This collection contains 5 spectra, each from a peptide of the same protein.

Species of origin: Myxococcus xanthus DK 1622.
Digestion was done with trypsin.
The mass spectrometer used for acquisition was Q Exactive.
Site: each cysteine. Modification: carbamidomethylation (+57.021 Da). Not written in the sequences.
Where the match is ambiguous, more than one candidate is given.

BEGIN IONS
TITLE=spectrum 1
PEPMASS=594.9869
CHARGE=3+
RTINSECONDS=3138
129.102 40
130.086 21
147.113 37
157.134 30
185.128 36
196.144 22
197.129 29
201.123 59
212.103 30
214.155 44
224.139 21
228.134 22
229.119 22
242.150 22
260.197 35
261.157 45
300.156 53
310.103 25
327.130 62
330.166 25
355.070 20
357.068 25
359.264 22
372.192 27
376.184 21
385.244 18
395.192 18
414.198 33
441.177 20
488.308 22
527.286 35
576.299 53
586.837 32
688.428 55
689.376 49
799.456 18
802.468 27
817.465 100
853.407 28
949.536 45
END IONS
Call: IADINPNDIESIEVLK
Conf.: near certain, 99%
Fragment annotation:
129.10	y1-H2O
130.09	y1-NH3
147.11	y1
157.13	a2
185.13	b2
260.20	y2
300.16	b3
327.13	int. PND
330.17	int. IES
359.26	y3
414.20	int. ADIN
441.18	int. NPND
488.31	y4
527.29	b5
688.43	y6
799.46	y7-H2O
817.47	y7
853.41	b8

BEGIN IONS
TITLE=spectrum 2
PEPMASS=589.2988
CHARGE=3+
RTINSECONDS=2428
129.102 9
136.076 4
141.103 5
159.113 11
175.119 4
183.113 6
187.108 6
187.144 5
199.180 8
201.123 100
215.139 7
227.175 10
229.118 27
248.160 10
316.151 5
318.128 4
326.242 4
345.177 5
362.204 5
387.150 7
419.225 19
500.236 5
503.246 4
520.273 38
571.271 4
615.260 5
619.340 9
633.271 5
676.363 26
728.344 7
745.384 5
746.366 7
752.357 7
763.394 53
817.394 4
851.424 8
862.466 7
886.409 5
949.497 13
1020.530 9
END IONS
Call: DLSSETLASVSGVTGNTK
Conf.: near certain, 99%
Fragment annotation:
129.10	y1-H2O
159.11	int. SV-CO
187.11	int. SV
187.14	int. TL-CO
201.12	a2
215.14	int. TL
229.12	b2
248.16	y2
316.15	b3
318.13	int. SET
345.18	y3-NH3
362.20	y3
419.23	y4
503.25	y5-NH3
520.27	y5
615.26	b6-H2O
619.34	y6
633.27	b6
676.36	y7
728.34	b7-H2O
745.38	y8-H2O
763.39	y8
817.39	b8
862.47	y9
886.41	b9-H2O
949.50	y10
1020.53	y11

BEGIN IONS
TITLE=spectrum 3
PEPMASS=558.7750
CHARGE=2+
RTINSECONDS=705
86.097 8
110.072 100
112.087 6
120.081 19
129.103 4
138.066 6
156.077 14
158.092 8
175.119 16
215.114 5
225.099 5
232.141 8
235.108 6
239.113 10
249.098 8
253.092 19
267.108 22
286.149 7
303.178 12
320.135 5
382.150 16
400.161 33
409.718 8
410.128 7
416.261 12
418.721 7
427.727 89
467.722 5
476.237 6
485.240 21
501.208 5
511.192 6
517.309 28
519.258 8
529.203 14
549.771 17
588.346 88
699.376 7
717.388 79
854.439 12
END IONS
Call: FDHEATLAGR
Conf.: near certain, 99%
Fragment annotation:
86.10	imm. L/I
110.07	imm. H
112.09	imm. R-NH3
120.08	imm. F
158.09	y1-NH3
175.12	y1
215.11	y2-NH3
225.10	int. DH-CO
232.14	y2
235.11	a2
239.11	int. HE-CO
249.10	int. HE-H2O
253.09	int. DH
267.11	int. HE
286.15	y3-NH3
303.18	y3
382.15	b3-H2O
400.16	b3
416.26	y4
418.72	y8-H2O++
427.73	y8++
476.24	y9-H2O++
485.24	y9++
501.21	a4
511.19	b4-H2O
517.31	y5
529.20	b4
549.77	precursor-H2O++
588.35	y6
699.38	y7-H2O
717.39	y7
854.44	y8

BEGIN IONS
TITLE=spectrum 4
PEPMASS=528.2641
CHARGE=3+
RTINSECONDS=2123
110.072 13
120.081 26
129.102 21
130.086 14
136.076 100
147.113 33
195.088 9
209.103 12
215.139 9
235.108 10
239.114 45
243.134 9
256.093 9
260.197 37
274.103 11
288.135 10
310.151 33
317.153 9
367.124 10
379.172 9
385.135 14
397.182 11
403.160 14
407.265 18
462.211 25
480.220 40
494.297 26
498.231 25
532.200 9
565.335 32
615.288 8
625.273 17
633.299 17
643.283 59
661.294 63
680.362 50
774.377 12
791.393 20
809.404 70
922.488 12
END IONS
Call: THASTYIEDASFLK
Conf.: near certain, 99%
Fragment annotation:
110.07	imm. H
120.08	imm. F
129.10	y1-H2O
130.09	y1-NH3
136.08	imm. Y
147.11	y1
209.10	int. HA
215.14	int. IE-CO
235.11	int. SF
239.11	b2
243.13	int. IE
256.09	int. DAS-H2O
260.20	y2
274.10	int. DAS
310.15	b3
379.17	b4-H2O
397.18	b4
407.27	y3
480.22	b5-H2O
494.30	y4
498.23	b5
565.34	y5
633.30	a6
643.28	b6-H2O
661.29	b6
680.36	y6
774.38	b7
791.39	y7-H2O
809.40	y7
922.49	y8

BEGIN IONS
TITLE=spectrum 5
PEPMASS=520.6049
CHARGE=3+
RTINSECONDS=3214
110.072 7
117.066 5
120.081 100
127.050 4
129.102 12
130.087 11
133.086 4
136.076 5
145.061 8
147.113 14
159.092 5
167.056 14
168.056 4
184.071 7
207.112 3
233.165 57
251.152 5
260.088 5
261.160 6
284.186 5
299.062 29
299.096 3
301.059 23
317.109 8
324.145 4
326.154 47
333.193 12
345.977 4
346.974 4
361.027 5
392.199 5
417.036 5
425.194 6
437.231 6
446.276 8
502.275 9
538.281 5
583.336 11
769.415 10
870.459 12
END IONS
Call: FIGSGDLTWHLWK
Conf.: near certain, 99%
Fragment annotation:
110.07	imm. H
117.07	int. GS-CO
120.08	imm. F
127.05	int. GS-H2O
129.10	y1-H2O
130.09	y1-NH3
145.06	int. GS
147.11	y1
159.09	imm. W
233.17	a2
251.15	int. HL
260.09	int. SGD
261.16	b2
317.11	int. GSGD
324.15	int. WH
333.19	y2
425.19	int. TWH
437.23	int. WHL
446.28	y3
538.28	int. LTWH
583.34	y4
769.42	y5
870.46	y6

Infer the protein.
TonB-dependent receptor (MXAN_4746, Q1D365).

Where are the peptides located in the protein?
IADINPNDIESIEVLK (201-216), FDHEATLAGR (291-300), DLSSETLASVSGVTGNTK (302-319), FIGSGDLTWHLWK (431-443), THASTYIEDASFLK (866-879).

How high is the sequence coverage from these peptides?
Coverage: 71 of 956 residues, 7%.